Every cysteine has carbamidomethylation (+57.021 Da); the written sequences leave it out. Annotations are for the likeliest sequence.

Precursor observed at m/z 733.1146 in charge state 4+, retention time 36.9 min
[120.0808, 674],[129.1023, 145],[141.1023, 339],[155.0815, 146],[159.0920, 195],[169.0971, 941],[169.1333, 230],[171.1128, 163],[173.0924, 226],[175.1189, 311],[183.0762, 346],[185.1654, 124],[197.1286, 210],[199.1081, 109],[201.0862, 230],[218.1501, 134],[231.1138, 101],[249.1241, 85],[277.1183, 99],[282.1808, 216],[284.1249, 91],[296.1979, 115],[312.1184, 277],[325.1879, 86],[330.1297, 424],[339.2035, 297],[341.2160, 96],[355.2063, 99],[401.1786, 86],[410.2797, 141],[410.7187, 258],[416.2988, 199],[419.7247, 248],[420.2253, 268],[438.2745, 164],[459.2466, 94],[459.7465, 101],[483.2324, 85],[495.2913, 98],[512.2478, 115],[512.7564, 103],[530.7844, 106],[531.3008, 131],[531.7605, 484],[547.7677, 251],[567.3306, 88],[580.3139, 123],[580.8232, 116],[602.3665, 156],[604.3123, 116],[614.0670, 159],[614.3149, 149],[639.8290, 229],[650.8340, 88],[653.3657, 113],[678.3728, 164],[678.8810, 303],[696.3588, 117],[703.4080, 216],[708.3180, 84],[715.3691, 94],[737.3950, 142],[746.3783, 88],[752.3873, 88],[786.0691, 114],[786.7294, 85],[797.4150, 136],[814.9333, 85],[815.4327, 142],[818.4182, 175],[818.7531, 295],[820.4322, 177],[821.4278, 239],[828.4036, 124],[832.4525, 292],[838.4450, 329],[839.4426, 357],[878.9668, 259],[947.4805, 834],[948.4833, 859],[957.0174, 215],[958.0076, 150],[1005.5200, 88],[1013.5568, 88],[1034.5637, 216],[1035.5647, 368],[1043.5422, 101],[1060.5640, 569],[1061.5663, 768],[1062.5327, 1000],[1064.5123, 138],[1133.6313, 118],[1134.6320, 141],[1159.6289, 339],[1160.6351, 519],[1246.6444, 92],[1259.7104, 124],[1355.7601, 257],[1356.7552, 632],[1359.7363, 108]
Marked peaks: {"218.15": "y2", "355.21": "y3", "828.40": "y7", "483.23": "y8^2", "531.76": "y9^2", "1246.64": "y11", "752.39": "y20^3", "786.07": "y21^3", "818.42": "y22^3", "650.83": "y23^4", "201.09": "b2", "330.13": "b3", "129.10": "y1-18", "839.44": "y15-18^2", "183.08": "b2-18", "312.12": "b3-18", "173.09": "a2", "282.18": "int. AIP", "708.32": "int. PHCEAI", "120.08": "imm F", "818.75": "y22^3 iso1"}
Best candidate: EAEFPTGIM(+15.99)LEQHAIAIPHCEAIHAK - 0.90
Molecular formula: C129H201N35O39S2 | Calculated mass: 2928.4262 Da | Error: +1.0 ppm | Intensity explained: 21% | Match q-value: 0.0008 | Protein: PTS system galactitol-specific EIIA component (gatA, P69814) | Protein positions: 44-69 | Taxon: Escherichia coli | Neutral mass: 2928.429 Da | Residues whose order the peaks leave open: E1-A2, G7-I15, A16-I17, C20-I23, A25-K26

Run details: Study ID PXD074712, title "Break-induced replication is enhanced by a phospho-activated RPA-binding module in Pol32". Species in the dataset: Escherichia coli and Saccharomyces cerevisiae. Digestion of the proteins employed trypsin. Tandem mass spectra were obtained on Orbitrap Exploris 480 by means of HCD fragmentation.